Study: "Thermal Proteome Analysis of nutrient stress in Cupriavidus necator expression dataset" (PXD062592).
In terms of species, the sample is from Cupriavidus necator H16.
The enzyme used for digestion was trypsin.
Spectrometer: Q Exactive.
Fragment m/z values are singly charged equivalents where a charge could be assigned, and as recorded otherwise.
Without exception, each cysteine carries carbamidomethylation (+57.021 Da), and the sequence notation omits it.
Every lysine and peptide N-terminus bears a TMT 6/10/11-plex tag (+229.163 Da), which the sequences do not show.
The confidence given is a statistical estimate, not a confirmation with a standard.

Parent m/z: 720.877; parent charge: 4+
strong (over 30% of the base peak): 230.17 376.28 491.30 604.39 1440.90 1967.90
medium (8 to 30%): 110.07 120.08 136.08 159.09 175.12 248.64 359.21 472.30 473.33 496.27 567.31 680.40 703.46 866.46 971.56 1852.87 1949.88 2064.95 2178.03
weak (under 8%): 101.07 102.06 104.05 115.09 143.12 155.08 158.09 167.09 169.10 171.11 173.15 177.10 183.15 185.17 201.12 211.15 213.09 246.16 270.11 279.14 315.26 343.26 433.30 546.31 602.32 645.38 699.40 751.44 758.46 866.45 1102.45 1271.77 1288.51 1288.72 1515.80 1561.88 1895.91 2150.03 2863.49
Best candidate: EHALADFYERFEDDPLVIDK (confidence 99%)
Formula: C126[13C]8H200N28[15N]2O40 | Backbone bonds with an ion: 13 of 19 | Source protein: Aminopeptidase N (pepN, Q0KCX9) | Protein positions: 749-768 | Species: Cupriavidus necator | Stretches of unproven order: F7-D13
Ion assignments: b14 at 1967.90, y1 at 376.28, tag ion at 230.17, y3 at 604.39, y2 at 491.30, immonium F at 120.08, immonium Y at 136.08, b3 at 567.31, b13 at 1852.87, immonium H at 110.07, y4 at 703.46, b16 at 2178.03, b14-H2O at 1949.88, b15 at 2064.95, b2 at 496.27, b1 at 359.21, b4 at 680.40, b2^2 at 248.64, int. PL-CO at 183.15, b6 at 866.45, immonium E at 102.06, y2^2 at 246.16, int. PL at 211.15, b5 at 751.44, int. DP at 213.09